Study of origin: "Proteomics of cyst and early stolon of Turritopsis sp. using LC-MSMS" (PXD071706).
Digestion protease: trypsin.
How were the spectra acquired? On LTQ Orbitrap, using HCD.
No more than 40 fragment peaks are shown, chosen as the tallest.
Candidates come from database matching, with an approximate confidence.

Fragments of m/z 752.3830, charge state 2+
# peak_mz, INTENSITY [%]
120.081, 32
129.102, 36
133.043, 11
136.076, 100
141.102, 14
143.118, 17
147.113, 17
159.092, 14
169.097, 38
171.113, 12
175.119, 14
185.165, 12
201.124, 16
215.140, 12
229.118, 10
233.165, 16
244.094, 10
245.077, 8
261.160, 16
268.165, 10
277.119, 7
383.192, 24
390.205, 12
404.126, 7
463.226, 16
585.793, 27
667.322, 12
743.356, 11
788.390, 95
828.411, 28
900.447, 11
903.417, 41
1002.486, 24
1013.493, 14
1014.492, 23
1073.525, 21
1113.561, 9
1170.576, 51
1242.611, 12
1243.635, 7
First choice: GIYPAVDPLDSNSR
Confidence in the match: very high, 99%
Modified residues: none
Formula: C65H102N18O23
Monoisotopic mass: 1502.7365 Da
Precursor mass error: +9.9 ppm
Explained intensity: 64%
Bond coverage: 9 of 13
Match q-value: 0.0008
Measured neutral mass: 1502.751 Da
Specificity: one end was not made by the enzyme
Fragment ions: 136.08 is immonium Y, 141.10 is int(PA-CO), 143.12 is a2, 169.10 is int(PA), 171.11 is b2, 175.12 is y1, 201.12 is int(LD-CO), 229.12 is int(LD), 268.17 is int(PAV), 383.19 is int(PAVD), 463.23 is y4, 585.79 is y11^2, 667.32 is y12^2, 788.39 is y7, 903.42 is y8, 1002.49 is y9, 1073.53 is y10, 1170.58 is y11, 1242.61 is b12